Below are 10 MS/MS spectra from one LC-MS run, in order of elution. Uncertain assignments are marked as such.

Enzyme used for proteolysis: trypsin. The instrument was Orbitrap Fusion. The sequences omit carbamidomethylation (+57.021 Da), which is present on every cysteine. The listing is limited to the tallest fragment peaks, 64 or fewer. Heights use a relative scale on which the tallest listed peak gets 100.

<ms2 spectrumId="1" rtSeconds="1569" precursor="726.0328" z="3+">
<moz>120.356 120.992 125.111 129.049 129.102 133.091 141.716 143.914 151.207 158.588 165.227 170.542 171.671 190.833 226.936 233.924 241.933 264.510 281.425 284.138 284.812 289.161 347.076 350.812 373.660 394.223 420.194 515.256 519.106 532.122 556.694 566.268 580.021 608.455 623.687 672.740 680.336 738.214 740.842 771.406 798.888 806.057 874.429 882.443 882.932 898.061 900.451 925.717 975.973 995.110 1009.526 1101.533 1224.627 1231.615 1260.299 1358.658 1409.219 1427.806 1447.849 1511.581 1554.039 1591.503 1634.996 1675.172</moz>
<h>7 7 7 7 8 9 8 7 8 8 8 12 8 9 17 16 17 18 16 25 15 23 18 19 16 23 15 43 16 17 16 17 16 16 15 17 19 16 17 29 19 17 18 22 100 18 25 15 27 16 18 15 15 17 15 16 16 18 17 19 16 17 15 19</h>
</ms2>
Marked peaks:
289.161: y2
394.223: b3-H2O
515.256: y4
566.268: b11-NH3²⁺
771.406: y6
798.888: y14²⁺
882.443: y7-H2O
882.932: y16²⁺
900.451: y7
975.973: y17²⁺
1358.658: y12
Match: KPWPATHGADSKEKQPENR
Assignment confidence: highly likely
Modified residues: none; Error: -2.5 ppm; Share of listed intensity explained: 31%; Order taken from the database: K1-P2, P4-A5, T6-H7, G8-K12, K14-Q15, P16-E17, N18-R19

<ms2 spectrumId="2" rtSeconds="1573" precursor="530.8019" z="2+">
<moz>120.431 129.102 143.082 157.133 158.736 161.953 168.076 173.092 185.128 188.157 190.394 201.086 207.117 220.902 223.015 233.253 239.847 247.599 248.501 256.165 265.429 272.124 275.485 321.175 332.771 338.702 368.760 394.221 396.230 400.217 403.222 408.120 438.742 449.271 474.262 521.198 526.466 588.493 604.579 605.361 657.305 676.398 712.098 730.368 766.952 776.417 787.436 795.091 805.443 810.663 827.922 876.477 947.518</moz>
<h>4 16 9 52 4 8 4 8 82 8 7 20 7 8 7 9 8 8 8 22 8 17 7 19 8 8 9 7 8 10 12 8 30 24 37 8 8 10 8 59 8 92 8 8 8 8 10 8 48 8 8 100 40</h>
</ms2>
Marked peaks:
129.102: y1-H2O
143.082: internal AA
157.133: a2
173.092: internal AE-CO
185.128: b2
201.086: internal AE
256.165: b3
272.124: internal AAE
321.175: y3
338.702: y7²⁺
394.221: y8-H2O²⁺
403.222: y8²⁺
438.742: y9²⁺
449.271: y4
474.262: y10²⁺
605.361: y6
676.398: y7
787.436: y8-H2O
805.443: y8
876.477: y9
947.518: y10
Match: LAAEAGVKSSK
Assignment confidence: almost certain
Modified residues: none; Error: -3.0 ppm; Share of listed intensity explained: 74%; Order taken from the database: G6-V7, S9-K11

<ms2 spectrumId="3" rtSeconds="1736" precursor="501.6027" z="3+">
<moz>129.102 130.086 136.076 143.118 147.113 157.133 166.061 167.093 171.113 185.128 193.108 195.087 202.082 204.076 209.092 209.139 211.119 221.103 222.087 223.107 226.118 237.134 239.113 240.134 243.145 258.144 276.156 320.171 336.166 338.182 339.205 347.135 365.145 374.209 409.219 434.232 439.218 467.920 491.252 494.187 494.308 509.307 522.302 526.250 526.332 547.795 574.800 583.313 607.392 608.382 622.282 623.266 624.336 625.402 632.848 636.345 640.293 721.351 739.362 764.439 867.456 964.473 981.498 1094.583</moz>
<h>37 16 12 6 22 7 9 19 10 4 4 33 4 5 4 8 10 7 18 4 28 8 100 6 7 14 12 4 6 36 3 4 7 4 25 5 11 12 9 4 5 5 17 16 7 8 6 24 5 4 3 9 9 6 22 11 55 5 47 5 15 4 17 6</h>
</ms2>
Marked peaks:
129.102: y1-H2O
130.086: y1-NH3
136.076: immonium Y
143.118: internal VA-CO
147.113: y1
157.133: internal AL-CO
171.113: internal VA
185.128: internal AL
202.082: internal NS
209.139: internal HV-CO
211.119: a2
221.103: b2-H2O
237.134: internal HV
239.113: b2
243.145: internal NK
258.144: y2-H2O
276.156: y2
320.171: b3-H2O
338.182: b3
347.135: internal NSY-H2O
365.145: internal NSY
374.209: b7-NH3²⁺
409.219: b4
434.232: y7²⁺
439.218: y3
467.920: y12³⁺
491.252: y8²⁺
494.187: internal NSYE
494.308: a5
522.302: b5
526.250: y4
547.795: y9²⁺
574.800: y10-NH3²⁺
583.313: y10²⁺
622.282: y5-H2O
623.266: y5-NH3
624.336: y11-NH3²⁺
632.848: y11²⁺
636.345: b6
640.293: y5
721.351: y6-H2O
739.362: y6
764.439: b7
867.456: y7
964.473: y8-NH3
981.498: y8
1094.583: y9
Match: THVALNKVNSYEK
Assignment confidence: almost certain
Modified residues: none; Error: -1.7 ppm; Share of listed intensity explained: 81%; Order taken from the database: none

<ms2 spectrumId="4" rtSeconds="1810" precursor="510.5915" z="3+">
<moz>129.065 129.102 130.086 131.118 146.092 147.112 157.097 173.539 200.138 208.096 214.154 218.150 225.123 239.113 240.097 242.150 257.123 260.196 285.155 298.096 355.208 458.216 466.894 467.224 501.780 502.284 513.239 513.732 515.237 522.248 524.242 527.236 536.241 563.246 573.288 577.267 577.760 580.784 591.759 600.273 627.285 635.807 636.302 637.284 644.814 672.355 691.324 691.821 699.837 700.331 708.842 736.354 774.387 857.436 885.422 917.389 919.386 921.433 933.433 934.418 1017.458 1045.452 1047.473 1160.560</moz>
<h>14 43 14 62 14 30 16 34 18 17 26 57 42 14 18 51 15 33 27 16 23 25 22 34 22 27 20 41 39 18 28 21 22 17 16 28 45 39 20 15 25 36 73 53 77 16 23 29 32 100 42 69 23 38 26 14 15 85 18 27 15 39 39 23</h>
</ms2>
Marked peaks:
129.102: y1-H2O
130.086: y1-NH3
147.112: y1
200.138: y2-H2O
214.154: a2
218.150: y2
225.123: b2-NH3
242.150: b2
257.123: internal QQ
298.096: internal CH
355.208: y3
458.216: y7-H2O²⁺
467.224: y7²⁺
515.237: y4
524.242: y8²⁺
580.784: y9²⁺
635.807: y10-H2O²⁺
636.302: y10-NH3²⁺
644.814: y10²⁺
699.837: y11-H2O²⁺
700.331: y11-NH3²⁺
708.842: y11²⁺
933.433: y7
1047.473: y8
1160.560: y9
Match: IQQLNFRDCHAK
Assignment confidence: almost certain
Modified residues: only the fixed ones; Error: -2.7 ppm; Share of listed intensity explained: 47%; Order taken from the database: F6-D8

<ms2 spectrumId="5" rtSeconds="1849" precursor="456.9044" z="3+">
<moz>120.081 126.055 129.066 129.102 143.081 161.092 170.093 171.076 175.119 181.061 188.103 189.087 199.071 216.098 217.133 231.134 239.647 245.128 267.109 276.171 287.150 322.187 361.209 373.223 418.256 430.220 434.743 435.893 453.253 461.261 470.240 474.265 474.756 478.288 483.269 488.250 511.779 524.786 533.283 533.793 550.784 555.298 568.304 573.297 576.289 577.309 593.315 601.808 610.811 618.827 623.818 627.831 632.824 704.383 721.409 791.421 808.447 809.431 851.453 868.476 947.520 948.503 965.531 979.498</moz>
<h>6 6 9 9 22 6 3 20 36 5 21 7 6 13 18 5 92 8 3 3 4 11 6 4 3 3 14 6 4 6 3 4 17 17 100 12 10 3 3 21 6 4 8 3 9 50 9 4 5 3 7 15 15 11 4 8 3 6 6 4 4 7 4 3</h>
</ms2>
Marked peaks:
120.081: immonium F
161.092: internal TS-CO
171.076: internal TS-H2O
175.119: y1
188.103: a2
189.087: internal TS
199.071: b2-NH3
216.098: b2
217.133: internal PF-CO
231.134: y3-NH3²⁺
239.647: y3²⁺
245.128: internal PF
276.171: internal FK
361.209: y5²⁺
373.223: internal PFK
434.743: y6²⁺
461.261: y3-NH3
474.265: y7-H2O²⁺
474.756: y7-NH3²⁺
478.288: y3
483.269: y7²⁺
488.250: internal PFKD
524.786: y8-H2O²⁺
533.793: y8²⁺
568.304: y9-H2O²⁺
576.289: y4-NH3
577.309: y9²⁺
593.315: y4
618.827: y10-H2O²⁺
627.831: y10²⁺
704.383: y5-NH3
721.409: y5
791.421: internal PFKDFR
851.453: y6-NH3
868.476: y6
947.520: y7-H2O
948.503: y7-NH3
965.531: y7
Match: NTSTPFKDFRR
Assignment confidence: almost certain
Modified residues: none; Error: -2.4 ppm; Share of listed intensity explained: 79%; Order taken from the database: F9-R10

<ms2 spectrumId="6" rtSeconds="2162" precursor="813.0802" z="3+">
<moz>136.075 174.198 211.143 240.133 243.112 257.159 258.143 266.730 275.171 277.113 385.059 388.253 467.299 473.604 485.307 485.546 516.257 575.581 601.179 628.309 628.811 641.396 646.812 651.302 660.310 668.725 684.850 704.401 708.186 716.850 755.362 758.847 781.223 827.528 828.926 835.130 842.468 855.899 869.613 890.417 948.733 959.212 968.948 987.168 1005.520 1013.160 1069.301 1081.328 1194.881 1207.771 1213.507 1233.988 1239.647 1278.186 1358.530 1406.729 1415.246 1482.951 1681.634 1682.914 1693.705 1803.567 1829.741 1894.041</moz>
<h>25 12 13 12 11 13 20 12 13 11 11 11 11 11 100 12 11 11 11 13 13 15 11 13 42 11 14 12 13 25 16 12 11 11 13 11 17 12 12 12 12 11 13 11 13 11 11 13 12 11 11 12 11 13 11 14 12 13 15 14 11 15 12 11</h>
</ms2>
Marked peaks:
136.075: immonium Y
257.159: y2-H2O
258.143: y2-NH3
275.171: y2
388.253: y3
467.299: y4-H2O
485.307: y4
516.257: b8²⁺
641.396: y6
651.302: b11-H2O²⁺
660.310: b11²⁺
716.850: b12²⁺
755.362: b6
842.468: y8
890.417: b15-NH3²⁺
1406.729: y13
Match: SNM[Oxidation]IRHYLSSNLYNSGVPLQK
Assignment confidence: highly likely
Modified residues: oxidation on M3; Error: -1.3 ppm; Share of listed intensity explained: 38%; Order taken from the database: S1-H6, Y7-L8, S9-N11, N14-S15, G16-V17, Q20-K21

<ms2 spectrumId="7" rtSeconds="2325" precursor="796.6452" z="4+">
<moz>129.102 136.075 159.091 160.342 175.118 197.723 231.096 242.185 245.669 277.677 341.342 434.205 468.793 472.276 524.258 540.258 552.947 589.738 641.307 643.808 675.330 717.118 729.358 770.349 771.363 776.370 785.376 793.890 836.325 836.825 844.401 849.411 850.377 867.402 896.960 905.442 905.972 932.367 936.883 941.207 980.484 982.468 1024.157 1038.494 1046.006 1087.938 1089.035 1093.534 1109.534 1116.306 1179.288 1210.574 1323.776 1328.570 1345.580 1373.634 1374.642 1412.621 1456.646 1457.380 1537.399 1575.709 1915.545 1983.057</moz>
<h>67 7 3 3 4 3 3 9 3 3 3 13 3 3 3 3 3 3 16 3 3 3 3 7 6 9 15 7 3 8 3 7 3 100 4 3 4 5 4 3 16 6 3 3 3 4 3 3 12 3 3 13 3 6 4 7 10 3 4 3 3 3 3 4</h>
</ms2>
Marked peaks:
136.075: immonium Y
175.118: y1
231.096: internal TE
242.185: b2
434.205: y7²⁺
540.258: y4
641.307: y5
770.349: y6
776.370: b14-H2O²⁺
785.376: b14²⁺
850.377: y7-NH3
867.402: y7
896.960: b16-H2O²⁺
905.972: b16²⁺
980.484: y8
1024.157: y26³⁺
1093.534: b19-H2O²⁺
1109.534: y9
1210.574: y10
1373.634: y11
1374.642: y11 13C
Match: LKSDTNDENRPVAEKLYTELPETSFMR
Assignment confidence: almost certain
Modified residues: none; Error: -1.2 ppm; Share of listed intensity explained: 54%; Order taken from the database: S3-E14, K15-L16, S24-M26

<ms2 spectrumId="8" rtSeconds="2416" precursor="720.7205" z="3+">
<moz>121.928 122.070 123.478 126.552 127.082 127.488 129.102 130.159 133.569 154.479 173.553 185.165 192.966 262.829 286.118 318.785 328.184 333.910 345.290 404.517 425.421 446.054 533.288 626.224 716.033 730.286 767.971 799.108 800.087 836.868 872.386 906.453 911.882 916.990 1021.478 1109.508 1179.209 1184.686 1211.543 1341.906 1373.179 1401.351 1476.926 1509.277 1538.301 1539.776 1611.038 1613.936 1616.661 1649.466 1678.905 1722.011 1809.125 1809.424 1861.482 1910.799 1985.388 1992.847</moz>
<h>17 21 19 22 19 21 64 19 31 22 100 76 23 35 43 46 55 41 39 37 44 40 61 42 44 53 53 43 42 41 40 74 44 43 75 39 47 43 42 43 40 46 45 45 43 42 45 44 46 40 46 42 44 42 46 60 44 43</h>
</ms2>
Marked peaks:
185.165: a2
328.184: b3
533.288: y4
906.453: y7
916.990: y15²⁺
1021.478: y8
Match: LVDIKSQLNKDEMLNMIR
Assignment confidence: about even

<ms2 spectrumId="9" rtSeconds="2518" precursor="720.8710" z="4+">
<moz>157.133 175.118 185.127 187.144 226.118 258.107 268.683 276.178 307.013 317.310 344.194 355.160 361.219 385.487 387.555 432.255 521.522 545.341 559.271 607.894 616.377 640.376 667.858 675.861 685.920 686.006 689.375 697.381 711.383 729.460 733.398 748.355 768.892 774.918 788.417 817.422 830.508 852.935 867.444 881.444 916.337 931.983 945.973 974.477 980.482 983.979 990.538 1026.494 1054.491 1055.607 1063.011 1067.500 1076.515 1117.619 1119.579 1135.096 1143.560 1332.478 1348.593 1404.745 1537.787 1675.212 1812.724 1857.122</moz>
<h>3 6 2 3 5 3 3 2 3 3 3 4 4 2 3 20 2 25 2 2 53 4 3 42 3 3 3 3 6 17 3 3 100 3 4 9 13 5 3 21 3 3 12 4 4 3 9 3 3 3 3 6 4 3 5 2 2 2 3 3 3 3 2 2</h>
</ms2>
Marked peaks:
157.133: internal IA-CO
175.118: y1
185.127: internal IA
226.118: internal PQ
258.107: internal QE
344.194: y3-NH3
355.160: internal PQE
361.219: y3
432.255: y4
545.341: y5
616.377: y6
711.383: b12²⁺
729.460: y7
748.355: b6
768.892: b13²⁺
817.422: b14²⁺
830.508: y8
881.444: b15²⁺
945.973: b16²⁺
990.538: y9
1067.500: b18-H2O²⁺
1076.515: b18²⁺
1119.579: y10
Match: ADIRYEGRLFTVDPQECTIALASVR
Assignment confidence: almost certain
Modified residues: only the fixed ones; Error: -1.8 ppm; Share of listed intensity explained: 68%; Order taken from the database: A1-E6, G7-V12, S23-V24

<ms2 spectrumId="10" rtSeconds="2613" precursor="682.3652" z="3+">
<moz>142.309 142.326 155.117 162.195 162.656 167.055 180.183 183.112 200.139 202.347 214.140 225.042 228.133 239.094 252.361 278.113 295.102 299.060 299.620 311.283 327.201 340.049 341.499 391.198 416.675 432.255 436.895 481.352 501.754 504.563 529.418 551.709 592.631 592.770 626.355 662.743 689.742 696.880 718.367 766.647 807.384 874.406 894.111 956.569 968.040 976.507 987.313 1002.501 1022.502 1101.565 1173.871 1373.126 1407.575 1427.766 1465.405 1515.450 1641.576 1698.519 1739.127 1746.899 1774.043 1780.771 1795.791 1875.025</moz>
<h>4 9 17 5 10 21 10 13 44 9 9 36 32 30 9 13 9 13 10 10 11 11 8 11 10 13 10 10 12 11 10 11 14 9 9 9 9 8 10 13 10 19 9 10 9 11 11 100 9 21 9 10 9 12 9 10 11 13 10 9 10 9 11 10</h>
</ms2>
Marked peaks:
200.139: a2
228.133: b2
327.201: internal LNV
391.198: internal INY
432.255: y3
501.754: y8²⁺
1002.501: y8
1101.565: y9
1427.766: y12
Match: NINYILNVVPVMQDERK
Assignment confidence: highly likely
Modified residues: none; Error: -1.8 ppm; Share of listed intensity explained: 29%; Order taken from the database: N1-I2, N3-I5, L6-V8, P10-D14, E15-K17